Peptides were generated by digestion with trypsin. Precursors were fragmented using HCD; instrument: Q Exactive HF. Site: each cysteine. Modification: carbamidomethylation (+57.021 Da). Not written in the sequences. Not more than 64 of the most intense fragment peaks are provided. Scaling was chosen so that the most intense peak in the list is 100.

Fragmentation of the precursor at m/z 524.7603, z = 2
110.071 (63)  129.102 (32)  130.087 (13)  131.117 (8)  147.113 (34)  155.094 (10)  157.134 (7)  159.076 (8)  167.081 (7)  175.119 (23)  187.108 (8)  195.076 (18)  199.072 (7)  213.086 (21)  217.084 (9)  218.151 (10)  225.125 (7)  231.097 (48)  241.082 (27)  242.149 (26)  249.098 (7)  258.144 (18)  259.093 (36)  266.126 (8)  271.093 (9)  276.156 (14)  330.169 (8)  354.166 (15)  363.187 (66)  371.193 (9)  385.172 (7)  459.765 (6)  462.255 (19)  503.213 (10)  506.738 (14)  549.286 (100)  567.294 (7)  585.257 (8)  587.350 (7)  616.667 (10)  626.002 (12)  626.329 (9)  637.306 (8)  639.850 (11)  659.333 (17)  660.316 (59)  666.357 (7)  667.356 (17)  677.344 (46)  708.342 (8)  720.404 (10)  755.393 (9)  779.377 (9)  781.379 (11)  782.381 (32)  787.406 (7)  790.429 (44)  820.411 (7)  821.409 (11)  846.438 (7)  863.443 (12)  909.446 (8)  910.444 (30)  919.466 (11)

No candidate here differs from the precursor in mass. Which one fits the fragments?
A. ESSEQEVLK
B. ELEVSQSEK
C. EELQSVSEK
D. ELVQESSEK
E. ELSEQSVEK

C, that is, EELQSVSEK. Ion types: b and y; matched: 3 for A, 5 for B, 9 for C, 5 for D and 5 for E.

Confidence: very strong, 99%
Matched peaks: 147.113 -> y1+, 276.156 -> y2+, 363.187 -> y3+, 462.255 -> y4+, 549.286 -> y5+, 677.344 -> y6+, 790.429 -> y7+, 919.466 -> y8+, 259.093 -> b2+, 129.102 -> y1-H2O+, 130.087 -> y1-NH3+, 258.144 -> y2-H2O+, 659.333 -> y6-H2O+, 660.316 -> y6-NH3+, 330.169 -> y6-H2O++, 241.082 -> b2-H2O+, 354.166 -> b3-H2O+, 231.097 -> a2+, 187.108 -> int SV, 199.072 -> int SE-H2O, 217.084 -> int SE, 242.149 -> int LQ, 371.193 -> int ELQ